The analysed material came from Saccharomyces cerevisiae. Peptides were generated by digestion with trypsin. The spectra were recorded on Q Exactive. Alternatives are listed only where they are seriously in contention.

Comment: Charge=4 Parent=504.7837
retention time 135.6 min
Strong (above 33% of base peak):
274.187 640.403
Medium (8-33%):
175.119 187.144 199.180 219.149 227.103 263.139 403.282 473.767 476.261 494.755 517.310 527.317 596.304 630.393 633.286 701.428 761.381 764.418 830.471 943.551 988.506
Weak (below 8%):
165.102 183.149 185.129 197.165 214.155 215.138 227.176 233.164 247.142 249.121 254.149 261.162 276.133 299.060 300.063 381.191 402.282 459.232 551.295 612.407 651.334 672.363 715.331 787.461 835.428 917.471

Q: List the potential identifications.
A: KILDGIFQIAGVKDEDVR, 0.99

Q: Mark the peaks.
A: 175.119 [y1], 185.129 [int. IA], 199.180 [int. IL-CO], 227.176 [int. IL], 233.164 [int. IF-CO], 261.162 [int. IF], 274.187 [y2], 276.133 [int. FQ], 381.191 [y6++], 459.232 [y8++], 494.755 [y9++], 527.317 [b5], 551.295 [y10++], 612.407 [a6], 633.286 [y5], 640.403 [b6], 761.381 [y6], 787.461 [b7], 917.471 [y8], 988.506 [y9]

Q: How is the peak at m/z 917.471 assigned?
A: Peak m/z 917.471 -> y8: the last 8 residues (GVKDEDVR), charge 1+.

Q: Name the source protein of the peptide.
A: Histidine--tRNA ligase, mitochondrial (HTS1, P07263), residues 214 to 231.

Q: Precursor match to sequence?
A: Calculated m/z: 504.7836; error: +0.3 ppm.